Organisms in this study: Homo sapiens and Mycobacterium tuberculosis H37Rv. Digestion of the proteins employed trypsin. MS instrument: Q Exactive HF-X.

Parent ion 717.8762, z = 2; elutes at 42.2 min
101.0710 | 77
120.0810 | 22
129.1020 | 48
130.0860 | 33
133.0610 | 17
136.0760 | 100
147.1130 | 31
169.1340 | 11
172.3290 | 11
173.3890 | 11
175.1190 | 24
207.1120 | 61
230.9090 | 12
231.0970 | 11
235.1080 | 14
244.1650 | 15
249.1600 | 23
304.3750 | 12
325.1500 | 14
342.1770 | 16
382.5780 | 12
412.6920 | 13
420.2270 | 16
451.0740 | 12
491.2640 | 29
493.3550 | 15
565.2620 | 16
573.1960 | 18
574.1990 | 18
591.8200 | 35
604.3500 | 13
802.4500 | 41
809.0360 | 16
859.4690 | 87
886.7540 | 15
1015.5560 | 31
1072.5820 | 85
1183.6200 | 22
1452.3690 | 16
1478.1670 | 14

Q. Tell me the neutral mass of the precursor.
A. M = (m/z − 1.00728) × 2 = 1433.738 Da.

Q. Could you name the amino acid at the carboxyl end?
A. Residue: lysine (K).

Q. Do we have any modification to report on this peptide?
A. No.

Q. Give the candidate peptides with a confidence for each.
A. AYQGGVGPTLAAAMK (high, 99%)

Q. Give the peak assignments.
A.
147.1130  y1
420.2270  y4
491.2640  y5
604.3500  y6
802.4500  y8
859.4690  y9
1015.5560  y11
1072.5820  y12
235.1080  b2
129.1020  y1-H2O
130.0860  y1-NH3
1183.6200  y13-NH3
591.8200  y13-H2O 2+
207.1120  a2
342.1770  int(QGGV)
101.0710  imm(Q)
136.0760  imm(Y)

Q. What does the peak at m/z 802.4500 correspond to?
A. The peak at m/z 802.4500 is y8: the last 8 residues (PTLAAAMK), charge 1+.